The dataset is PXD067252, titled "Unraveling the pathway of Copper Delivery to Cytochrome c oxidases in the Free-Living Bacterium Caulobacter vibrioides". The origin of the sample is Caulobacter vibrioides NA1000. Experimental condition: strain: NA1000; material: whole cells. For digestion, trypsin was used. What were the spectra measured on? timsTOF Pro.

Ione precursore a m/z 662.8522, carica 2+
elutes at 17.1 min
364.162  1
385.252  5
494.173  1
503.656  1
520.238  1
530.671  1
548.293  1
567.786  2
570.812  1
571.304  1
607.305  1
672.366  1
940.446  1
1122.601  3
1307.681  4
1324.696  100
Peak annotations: 385.252 [y3], 672.366 [y6], 940.446 [b9], 1122.601 [y10-NH3], 1324.696 [parent]
Peptide: GQPVRDTGEPIR, low
Measured neutral mass: 1323.690 Da